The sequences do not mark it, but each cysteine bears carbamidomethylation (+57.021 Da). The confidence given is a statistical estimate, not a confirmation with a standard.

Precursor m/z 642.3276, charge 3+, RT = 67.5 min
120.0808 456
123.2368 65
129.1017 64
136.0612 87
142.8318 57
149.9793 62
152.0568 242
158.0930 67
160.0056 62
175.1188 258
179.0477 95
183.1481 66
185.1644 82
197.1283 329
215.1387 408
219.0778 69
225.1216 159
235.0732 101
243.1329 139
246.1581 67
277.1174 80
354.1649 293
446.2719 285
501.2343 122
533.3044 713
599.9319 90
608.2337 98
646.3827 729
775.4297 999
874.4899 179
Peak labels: y1 +R (175.1188) | y2 +A (246.1581) | y4 +SL (446.2719) | y5 +S (533.3044) | y6 +L (646.3827) | y7 +E (775.4297) | y8 +V (874.4899) | b2 +EL (243.1329) | y1-NH3 (158.0930) | b2-H2O (225.1216) | b3-H2O (354.1649) | b4-H2O (501.2343) | a2 (215.1387) | M[Oxidation]A internal (219.0778) | SM[Oxidation] internal (235.0732) | EF internal (277.1174) | imm(F) (120.0808)
Assignment: ELEFLSM[Oxidation]ANVELSSLAR
P(correct): 0.99
Other possibilities: none in contention
Modified residues: oxidation on M7; Precursor mass error: -0.1 ppm; Intensity explained: 79%; Bonds covered: 8 of 16; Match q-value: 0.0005; Neutral mass: 1923.961 Da; Order taken from the database: E1-L2, E3-N9, S14-L15

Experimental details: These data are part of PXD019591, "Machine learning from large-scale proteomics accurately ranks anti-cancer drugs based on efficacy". The sample is from Homo sapiens. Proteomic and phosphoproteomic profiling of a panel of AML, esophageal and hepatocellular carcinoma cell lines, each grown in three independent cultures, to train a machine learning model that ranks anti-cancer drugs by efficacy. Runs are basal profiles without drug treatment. Conditions of this sample: material: cancer cell line. Protease: trypsin. The instrument in this experiment was Q Exactive Plus.